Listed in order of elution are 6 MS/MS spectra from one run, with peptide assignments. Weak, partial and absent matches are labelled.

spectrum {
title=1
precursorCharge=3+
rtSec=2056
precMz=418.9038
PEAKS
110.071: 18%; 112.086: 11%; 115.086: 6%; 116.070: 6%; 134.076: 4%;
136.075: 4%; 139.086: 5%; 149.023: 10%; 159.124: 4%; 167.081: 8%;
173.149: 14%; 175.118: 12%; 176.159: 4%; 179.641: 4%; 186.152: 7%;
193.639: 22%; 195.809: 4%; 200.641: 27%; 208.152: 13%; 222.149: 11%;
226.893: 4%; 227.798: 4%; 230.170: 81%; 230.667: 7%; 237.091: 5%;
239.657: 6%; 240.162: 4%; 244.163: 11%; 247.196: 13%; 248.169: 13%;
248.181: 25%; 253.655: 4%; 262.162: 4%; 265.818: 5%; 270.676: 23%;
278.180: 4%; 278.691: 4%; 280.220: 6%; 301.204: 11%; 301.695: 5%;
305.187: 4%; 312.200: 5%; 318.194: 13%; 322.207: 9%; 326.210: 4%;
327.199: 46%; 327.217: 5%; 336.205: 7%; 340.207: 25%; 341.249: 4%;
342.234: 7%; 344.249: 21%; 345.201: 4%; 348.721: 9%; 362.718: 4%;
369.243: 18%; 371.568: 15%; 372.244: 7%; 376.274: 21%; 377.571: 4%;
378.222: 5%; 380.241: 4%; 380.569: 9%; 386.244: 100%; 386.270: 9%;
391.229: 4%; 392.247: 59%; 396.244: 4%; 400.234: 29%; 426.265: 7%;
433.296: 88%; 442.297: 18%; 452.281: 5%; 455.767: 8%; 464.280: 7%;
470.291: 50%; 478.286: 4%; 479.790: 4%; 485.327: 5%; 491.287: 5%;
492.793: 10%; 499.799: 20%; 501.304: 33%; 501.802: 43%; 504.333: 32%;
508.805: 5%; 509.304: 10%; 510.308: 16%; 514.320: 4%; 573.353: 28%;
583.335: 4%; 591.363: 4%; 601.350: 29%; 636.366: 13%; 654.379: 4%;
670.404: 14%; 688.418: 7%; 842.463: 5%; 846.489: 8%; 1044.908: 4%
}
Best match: [TMT6plex]-RTPS[Phospho]AGK[TMT6plex]
Certainty: fair, 80%
Competing matches: [TMT6plex]-RT[Phospho]PSAGK[TMT6plex] - speculative, 20%
Organism: Homo sapiens
Ion assignments (first sequence): y(1) = 376.274 | y(2) = 433.296 | y(3) = 504.333 | b(1) = 386.270 | b(1)++ = 193.639 | b(2)++ = 244.163 | y(4)-H3PO4 = 573.353 | y(5)-H3PO4 = 670.404 | b(2)-NH3 = 470.291 | b(4)-H3PO4++ = 327.199 | b(5)-H3PO4++ = 362.718 | b(6)-H3PO4++ = 391.229 | precursor-H3PO4+++ = 386.244 | imm. R-NH3 = 112.086 | tag ion = 230.170

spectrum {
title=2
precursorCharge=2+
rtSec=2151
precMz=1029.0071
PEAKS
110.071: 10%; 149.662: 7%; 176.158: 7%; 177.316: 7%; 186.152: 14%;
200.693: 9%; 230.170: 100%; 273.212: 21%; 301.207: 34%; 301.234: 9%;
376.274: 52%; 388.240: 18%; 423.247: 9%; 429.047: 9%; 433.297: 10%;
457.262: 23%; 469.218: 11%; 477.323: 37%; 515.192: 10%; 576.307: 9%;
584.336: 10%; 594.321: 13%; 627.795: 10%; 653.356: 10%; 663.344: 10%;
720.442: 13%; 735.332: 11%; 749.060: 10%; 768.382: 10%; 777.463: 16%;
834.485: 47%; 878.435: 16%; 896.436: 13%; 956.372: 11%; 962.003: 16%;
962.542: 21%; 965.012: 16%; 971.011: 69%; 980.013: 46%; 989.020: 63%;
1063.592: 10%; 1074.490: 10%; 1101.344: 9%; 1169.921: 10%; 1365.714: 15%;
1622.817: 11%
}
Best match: [TMT6plex]-ASS[Phospho]HSSQTQGGGSVTK[TMT6plex]
Certainty: good, 95%
Formula: C75[13C]8H140N23[15N]2O33P | Cleavages seen: 10 of 15 | Organism: Homo sapiens | Order not fixed by the main ion series: S3-H4, S5-Q7, G12-V14
Ion assignments: y(1) = 376.274 | y(2) = 477.323 | y(5) = 720.442 | y(6) = 777.463 | y(7) = 834.485 | y(8) = 962.542 | y(9) = 1063.592 | y(12) = 1365.714 | b(1) = 301.207 | b(2) = 388.240 | b(3)-H3PO4 = 457.262 | b(4)-H3PO4 = 594.321 | b(6)-H3PO4 = 768.382 | b(7)-H3PO4 = 896.436 | a(1) = 273.212 | precursor-H3PO4++ = 980.013 | imm. H = 110.071 | tag ion = 230.170

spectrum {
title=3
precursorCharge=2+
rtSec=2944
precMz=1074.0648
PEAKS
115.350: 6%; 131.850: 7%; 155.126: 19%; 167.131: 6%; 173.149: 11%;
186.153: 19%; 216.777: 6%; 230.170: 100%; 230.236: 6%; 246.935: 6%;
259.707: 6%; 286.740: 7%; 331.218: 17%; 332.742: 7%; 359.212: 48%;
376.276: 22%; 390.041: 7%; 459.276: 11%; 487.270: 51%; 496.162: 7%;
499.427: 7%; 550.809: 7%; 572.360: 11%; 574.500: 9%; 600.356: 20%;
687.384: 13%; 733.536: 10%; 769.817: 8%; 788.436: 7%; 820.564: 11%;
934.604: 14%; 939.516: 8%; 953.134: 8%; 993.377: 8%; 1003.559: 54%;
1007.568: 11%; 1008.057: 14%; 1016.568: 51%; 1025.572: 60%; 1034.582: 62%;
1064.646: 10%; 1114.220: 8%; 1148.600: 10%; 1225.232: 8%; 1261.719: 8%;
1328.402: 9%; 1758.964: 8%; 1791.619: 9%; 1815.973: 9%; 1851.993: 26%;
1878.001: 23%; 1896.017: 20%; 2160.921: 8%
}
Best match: [TMT6plex]-EQLSTS[Phospho]EENSK[TMT6plex]K[TMT6plex]
Certainty: good, 95%
Formula: C79[13C]12H155N19[15N]3O34P | Cleavages seen: 9 of 11 | Organism: Bos taurus | Order not fixed by the main ion series: S6-E8
Ion assignments: y(1) = 376.276 | y(2) = 733.536 | y(3) = 820.564 | y(4) = 934.604 | b(1) = 359.212 | b(2) = 487.270 | b(3) = 600.356 | b(4) = 687.384 | b(5) = 788.436 | y(7)-H3PO4 = 1261.719 | a(1) = 331.218 | a(2) = 459.276 | a(3) = 572.360 | tag ion = 230.170

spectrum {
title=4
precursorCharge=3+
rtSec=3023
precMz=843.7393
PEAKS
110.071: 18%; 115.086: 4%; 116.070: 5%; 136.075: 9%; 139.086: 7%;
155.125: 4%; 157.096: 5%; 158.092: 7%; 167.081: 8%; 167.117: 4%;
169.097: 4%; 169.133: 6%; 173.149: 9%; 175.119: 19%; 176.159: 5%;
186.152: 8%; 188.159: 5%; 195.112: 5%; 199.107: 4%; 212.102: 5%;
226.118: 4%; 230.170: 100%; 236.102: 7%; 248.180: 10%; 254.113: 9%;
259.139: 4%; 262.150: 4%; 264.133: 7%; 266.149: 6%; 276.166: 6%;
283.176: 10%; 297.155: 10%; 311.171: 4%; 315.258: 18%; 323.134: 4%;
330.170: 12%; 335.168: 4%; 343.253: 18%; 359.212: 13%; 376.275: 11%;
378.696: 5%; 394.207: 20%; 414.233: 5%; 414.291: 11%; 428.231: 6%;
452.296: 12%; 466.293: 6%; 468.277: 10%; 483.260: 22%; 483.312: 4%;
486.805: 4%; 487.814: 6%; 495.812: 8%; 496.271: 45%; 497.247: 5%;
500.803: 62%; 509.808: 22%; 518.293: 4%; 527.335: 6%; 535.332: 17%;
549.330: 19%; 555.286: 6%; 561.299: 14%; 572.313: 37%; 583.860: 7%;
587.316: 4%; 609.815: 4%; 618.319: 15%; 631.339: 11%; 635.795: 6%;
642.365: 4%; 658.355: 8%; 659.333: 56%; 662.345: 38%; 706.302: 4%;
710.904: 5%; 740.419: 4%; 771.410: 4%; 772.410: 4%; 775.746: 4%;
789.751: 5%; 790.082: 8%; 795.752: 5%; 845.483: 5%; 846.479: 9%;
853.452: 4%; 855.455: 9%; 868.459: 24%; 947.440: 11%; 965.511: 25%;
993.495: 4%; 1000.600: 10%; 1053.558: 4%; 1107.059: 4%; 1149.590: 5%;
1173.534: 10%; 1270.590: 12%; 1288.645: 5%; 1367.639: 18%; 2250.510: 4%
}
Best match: [TMT6plex]-EHYPVSSPSS[Phospho]PSPPAQPGGVSR
Certainty: tentative, 45%
Competing matches: [TMT6plex]-EHYPVSS[Phospho]PSSPSPPAQPGGVSR - speculative, 30%; [TMT6plex]-EHYPVS[Phospho]SPSSPSPPAQPGGVSR - speculative, 10%; [TMT6plex]-EHYPVSSPSSPS[Phospho]PPAQPGGVSR - speculative, 5%
Organism: Homo sapiens
Ion assignments (first sequence): y(1) = 175.119 | y(2) = 262.150 | y(6) = 572.313 | y(8) = 771.410 | y(9) = 868.459 | y(10) = 965.511 | y(10)++ = 483.260 | y(12) = 1149.590 | b(1) = 359.212 | b(2) = 496.271 | b(3) = 659.333 | b(3)++ = 330.170 | b(4)++ = 378.696 | b(5) = 855.455 | b(5)++ = 428.231 | y(1)-NH3 = 158.092 | y(6)-NH3 = 555.286 | y(13)-H3PO4++ = 609.815 | a(2) = 468.277 | a(3) = 631.339 | internal-PGG = 212.102 | internal-PPA = 266.149 | internal-PAQ = 297.155 | internal-PGGV = 311.171 | internal-PPAQ = 394.207 | internal-HYPV = 497.247 | imm. H = 110.071 | imm. Y = 136.075 | tag ion = 230.170

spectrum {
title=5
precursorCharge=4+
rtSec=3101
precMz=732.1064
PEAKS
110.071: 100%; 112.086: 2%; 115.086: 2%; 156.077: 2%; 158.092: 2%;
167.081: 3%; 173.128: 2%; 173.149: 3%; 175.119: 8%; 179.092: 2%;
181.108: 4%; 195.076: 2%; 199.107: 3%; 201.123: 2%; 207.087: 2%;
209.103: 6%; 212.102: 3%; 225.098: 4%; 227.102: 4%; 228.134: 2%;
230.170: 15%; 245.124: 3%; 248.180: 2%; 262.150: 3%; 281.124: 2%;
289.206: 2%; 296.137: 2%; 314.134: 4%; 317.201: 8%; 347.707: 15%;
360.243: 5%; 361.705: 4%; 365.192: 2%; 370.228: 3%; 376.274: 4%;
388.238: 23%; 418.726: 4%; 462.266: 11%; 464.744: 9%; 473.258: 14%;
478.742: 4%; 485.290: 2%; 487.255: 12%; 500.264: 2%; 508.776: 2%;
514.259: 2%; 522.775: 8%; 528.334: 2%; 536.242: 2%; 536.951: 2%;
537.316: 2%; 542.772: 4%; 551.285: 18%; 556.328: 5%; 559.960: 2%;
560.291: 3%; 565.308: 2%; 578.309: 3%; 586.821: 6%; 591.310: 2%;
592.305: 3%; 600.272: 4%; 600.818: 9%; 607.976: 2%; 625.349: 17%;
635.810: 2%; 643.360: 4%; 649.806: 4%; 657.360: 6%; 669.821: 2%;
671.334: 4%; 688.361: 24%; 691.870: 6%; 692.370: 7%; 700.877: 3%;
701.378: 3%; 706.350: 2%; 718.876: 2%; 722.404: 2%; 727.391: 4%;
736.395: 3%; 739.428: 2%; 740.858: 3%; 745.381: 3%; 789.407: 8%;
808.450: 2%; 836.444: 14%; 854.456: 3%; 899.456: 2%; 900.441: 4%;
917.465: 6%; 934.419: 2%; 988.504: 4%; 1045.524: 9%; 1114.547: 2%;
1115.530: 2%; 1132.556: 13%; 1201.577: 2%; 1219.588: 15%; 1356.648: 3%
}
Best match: [TMT6plex]-SAPAS[Phospho]PNHAGVLSAHSSGAQTPESLSR
Certainty: firm, 99%
Formula: C116[13C]4H195N37[15N]O45P | Cleavages seen: 21 of 26 | Organism: Homo sapiens | Order not fixed by the main ion series: S5-N7, A9-G10, S13-A14, S24-L25
Ion assignments: y(1) = 175.119 | y(2) = 262.150 | y(4) = 462.266 | y(5) = 591.310 | y(6) = 688.361 | y(7) = 789.407 | y(8) = 917.465 | y(9) = 988.504 | y(10) = 1045.524 | y(11) = 1132.556 | y(12) = 1219.588 | y(13) = 1356.648 | b(1) = 317.201 | b(2) = 388.238 | b(3) = 485.290 | b(4) = 556.328 | b(7) = 934.419 | b(8)++ = 536.242 | b(10)++ = 600.272 | b(11)++ = 649.806 | b(12)++ = 706.350 | y(1)-NH3 = 158.092 | y(2)-NH3 = 245.124 | y(6)-NH3 = 671.334 | y(8)-H2O = 899.456 | y(8)-NH3 = 900.441 | y(10)-H2O++ = 514.259 | y(11)-H2O = 1114.547 | y(11)-NH3 = 1115.530 | y(12)-H2O = 1201.577 | y(13)-H2O++ = 669.821 | b(2)-H2O = 370.228 | b(5)-H3PO4 = 625.349 | b(6)-H3PO4 = 722.404 | b(7)-H3PO4 = 836.444 | b(8)-H3PO4++ = 487.255 | b(9)-H3PO4++ = 522.775 | b(10)-H3PO4++ = 551.285 | b(11)-H3PO4++ = 600.818 | b(12)-H3PO4++ = 657.360 | b(13)-H3PO4++ = 700.877 | b(13)-H2O++ = 740.858 | b(14)-H3PO4++ = 736.395 | a(1) = 289.206 | a(2) = 360.243 | a(4) = 528.334 | internal-LS-CO = 173.128 | internal-HA-CO = 181.108 | internal-TP = 199.107 | internal-LS = 201.123 | internal-HS-H2O = 207.087 | internal-HA = 209.103 | internal-PN = 212.102 | internal-HS = 225.098 | internal-PE = 227.102 | internal-AGV = 228.134 | internal-PES = 314.134 | internal-HAGV = 365.192 | imm. H = 110.071 | imm. R-NH3 = 112.086 | tag ion = 230.170 | b(13)-H3PO4++ 13C = 701.378

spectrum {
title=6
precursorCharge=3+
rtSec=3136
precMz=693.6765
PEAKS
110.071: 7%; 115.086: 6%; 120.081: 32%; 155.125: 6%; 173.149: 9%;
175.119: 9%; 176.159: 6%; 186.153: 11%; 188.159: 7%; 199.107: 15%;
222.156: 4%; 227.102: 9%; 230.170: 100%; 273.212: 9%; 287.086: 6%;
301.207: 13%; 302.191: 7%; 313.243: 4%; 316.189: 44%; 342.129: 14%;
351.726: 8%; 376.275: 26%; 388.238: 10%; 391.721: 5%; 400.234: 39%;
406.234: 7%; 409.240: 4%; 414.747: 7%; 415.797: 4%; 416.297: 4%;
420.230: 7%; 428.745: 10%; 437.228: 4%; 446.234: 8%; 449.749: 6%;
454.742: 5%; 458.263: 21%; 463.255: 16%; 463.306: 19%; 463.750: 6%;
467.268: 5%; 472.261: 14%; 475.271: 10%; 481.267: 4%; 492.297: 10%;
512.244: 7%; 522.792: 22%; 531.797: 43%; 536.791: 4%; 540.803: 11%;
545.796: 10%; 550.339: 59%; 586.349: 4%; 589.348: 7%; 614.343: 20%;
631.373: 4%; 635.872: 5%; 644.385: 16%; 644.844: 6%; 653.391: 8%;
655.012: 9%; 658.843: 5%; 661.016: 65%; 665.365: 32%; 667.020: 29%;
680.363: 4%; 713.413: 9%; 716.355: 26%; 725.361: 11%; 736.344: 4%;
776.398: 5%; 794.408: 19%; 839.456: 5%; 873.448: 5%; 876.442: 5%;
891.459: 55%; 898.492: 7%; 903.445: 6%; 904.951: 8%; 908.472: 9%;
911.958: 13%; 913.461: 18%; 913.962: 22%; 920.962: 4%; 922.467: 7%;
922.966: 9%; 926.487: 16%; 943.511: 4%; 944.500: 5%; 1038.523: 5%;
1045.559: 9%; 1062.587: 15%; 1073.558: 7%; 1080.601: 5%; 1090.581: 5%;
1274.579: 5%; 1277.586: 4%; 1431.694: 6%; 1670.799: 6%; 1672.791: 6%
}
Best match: [TMT6plex]-ASSRVS[Phospho]GSFPEDSSK[TMT6plex]
Certainty: good, 95%
Competing matches: [TMT6plex]-ASSRVSGS[Phospho]FPEDSSK[TMT6plex] - speculative, 5%
Formula: C79[13C]8H142N21[15N]2O33P | Cleavages seen: 11 of 14 | Organism: Homo sapiens | Order not fixed by the main ion series: V5-S8
Ion assignments (first sequence): y(1) = 376.275 | y(2) = 463.306 | y(3) = 550.339 | y(4) = 665.365 | y(5) = 794.408 | y(6) = 891.459 | y(6)++ = 446.234 | y(7) = 1038.523 | b(1) = 301.207 | b(2) = 388.238 | b(3) = 475.271 | b(4) = 631.373 | b(4)++ = 316.189 | y(5)-H2O = 776.398 | y(6)-H2O = 873.448 | y(6)-H2O++ = 437.228 | b(4)-NH3 = 614.343 | b(5)-NH3 = 713.413 | b(6)-H3PO4++ = 400.234 | b(7)-H3PO4++ = 428.745 | b(8)-H3PO4 = 943.511 | b(8)-H3PO4++ = 472.261 | b(8)-H2O++ = 512.244 | b(9)-H3PO4 = 1090.581 | b(9)-H3PO4++ = 545.796 | b(11)-H3PO4++ = 658.843 | b(12)-H3PO4 = 1431.694 | b(12)-H3PO4++ = 716.355 | a(1) = 273.212 | precursor-H3PO4+++ = 661.016 | internal-PE-CO = 199.107 | internal-PE = 227.102 | internal-PED = 342.129 | imm. F = 120.081 | tag ion = 230.170

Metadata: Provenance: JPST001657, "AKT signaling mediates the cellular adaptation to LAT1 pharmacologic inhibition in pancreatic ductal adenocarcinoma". Organism of origin: Homo sapiens. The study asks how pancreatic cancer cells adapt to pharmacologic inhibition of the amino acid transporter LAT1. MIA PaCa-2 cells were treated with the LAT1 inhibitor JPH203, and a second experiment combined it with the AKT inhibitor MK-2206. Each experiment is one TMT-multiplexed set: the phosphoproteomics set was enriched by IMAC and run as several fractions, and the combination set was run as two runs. Protease: trypsin. Data were collected on Q Exactive.